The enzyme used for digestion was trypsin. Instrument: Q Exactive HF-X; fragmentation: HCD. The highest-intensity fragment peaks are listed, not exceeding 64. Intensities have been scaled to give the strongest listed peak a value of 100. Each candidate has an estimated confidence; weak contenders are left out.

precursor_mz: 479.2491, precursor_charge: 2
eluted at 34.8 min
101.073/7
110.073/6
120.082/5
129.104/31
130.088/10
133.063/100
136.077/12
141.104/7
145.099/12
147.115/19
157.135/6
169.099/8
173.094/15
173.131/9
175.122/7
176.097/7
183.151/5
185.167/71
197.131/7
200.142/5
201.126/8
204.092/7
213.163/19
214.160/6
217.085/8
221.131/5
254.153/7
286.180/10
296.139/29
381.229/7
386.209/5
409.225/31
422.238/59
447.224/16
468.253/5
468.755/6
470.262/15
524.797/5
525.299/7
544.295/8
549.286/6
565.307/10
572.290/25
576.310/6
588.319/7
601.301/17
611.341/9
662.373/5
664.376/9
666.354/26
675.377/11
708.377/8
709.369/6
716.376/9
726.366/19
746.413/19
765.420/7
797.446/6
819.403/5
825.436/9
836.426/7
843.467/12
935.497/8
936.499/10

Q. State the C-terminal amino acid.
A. The residue is asparagine (N).

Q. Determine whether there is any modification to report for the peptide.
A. No, nothing to report.

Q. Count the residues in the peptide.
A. Number of residues: 9.

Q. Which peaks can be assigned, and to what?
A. 133.063 (y1 +N) | 386.209 (y4 +PGV) | 296.139 (b3 +GTH) | 409.225 (b4 +I) | 572.290 (b5 +Y) | 726.366 (b7 +PG) | 825.436 (b8 +V) | 381.229 (a4) | 544.295 (a5) | 797.446 (a8) | 254.153 (internal-PGV) | 110.073 (immonium H) | 136.077 (immonium Y)

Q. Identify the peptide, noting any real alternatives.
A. GTHIYPGVN - very likely

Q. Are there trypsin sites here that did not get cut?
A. No missed sites.